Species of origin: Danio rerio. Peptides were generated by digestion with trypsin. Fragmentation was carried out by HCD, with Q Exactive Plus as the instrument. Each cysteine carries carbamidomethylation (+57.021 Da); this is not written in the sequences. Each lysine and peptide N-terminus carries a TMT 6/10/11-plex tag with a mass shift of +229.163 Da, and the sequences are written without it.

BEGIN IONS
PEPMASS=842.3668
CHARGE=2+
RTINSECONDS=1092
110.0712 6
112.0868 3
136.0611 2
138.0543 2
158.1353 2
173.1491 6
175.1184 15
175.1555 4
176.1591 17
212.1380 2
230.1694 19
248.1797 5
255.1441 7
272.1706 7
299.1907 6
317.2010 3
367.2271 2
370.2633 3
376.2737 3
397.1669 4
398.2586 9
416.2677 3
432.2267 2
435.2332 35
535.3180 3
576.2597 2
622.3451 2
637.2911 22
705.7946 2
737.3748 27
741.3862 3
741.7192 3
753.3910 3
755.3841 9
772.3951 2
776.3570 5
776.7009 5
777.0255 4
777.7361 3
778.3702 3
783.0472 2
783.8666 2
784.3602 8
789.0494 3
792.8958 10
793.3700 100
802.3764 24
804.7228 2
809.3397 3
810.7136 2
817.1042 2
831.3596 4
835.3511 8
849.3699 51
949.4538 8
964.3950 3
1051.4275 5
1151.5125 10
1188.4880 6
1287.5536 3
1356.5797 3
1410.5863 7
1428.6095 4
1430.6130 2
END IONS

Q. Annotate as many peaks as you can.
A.
175.1184: y_1
272.1706: y_2
435.2332: y_3
637.2911: y_5
849.3699: y_7
964.3950: y_8
1051.4275: y_9
1188.4880: y_10
1287.5536: y_11
397.1669: b_1
835.3511: b_5
255.1441: y_2-NH3
831.3596: y_7-H2O
398.2586: b_2-H3PO4
535.3180: b_3-H3PO4
622.3451: b_4-H3PO4
737.3748: b_5-H3PO4
949.4538: b_7-H3PO4
1151.5125: b_9-H3PO4
576.2597: b_9-H3PO4 2+
793.3700: prec-H3PO4 2+
110.0712: imm(H)
112.0868: imm(R-NH3)
230.1694: cleaved tag

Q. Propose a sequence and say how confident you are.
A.
1) S(ph)VHSDPDSDYPR, 0.99